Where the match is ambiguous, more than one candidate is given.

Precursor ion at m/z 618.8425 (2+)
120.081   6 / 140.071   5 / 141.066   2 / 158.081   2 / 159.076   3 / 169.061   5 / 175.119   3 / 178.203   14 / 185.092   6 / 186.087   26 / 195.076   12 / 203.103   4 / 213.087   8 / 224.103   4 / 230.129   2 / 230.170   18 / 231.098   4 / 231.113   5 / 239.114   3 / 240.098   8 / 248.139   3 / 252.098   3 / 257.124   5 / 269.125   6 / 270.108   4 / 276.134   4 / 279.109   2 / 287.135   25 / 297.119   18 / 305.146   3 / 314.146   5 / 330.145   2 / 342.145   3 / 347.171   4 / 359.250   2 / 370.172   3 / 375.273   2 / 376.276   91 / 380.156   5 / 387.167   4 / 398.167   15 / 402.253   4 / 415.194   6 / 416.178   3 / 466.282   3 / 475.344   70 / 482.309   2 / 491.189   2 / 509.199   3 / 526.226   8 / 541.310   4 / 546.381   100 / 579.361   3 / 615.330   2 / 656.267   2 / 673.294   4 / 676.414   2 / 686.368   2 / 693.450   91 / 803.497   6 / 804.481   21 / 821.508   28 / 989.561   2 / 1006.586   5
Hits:
1. ETGQQFAVK[+229.1629]: 0.99
Precursor error: -0.7 ppm; Species: Mus musculus
Identified fragments: 376.28 y1; 475.34 y2; 546.38 y3; 693.45 y4; 821.51 y5; 1006.59 y7; 231.10 b2; 416.18 b4; 359.25 y1-NH3; 804.48 y5-NH3; 989.56 y7-NH3; 213.09 b2-H2O; 270.11 b3-H2O; 398.17 b4-H2O; 526.23 b5-H2O; 673.29 b6-H2O; 203.10 a2; 141.07 TG-H2O internal; 159.08 TG internal; 186.09 GQ internal; 248.14 QF-CO internal; 257.12 QQ internal; 269.13 TGQ-H2O internal; 276.13 QF internal; 287.14 TGQ internal; 314.15 GQQ internal; 347.17 QFA internal; 415.19 TGQQ internal; 120.08 immonium F; 230.17 tag ion

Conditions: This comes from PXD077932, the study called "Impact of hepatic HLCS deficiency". Sample source (organism): Mus musculus. Protease: trypsin. MS instrument: Orbitrap Fusion Lumos | fragmentation: HCD.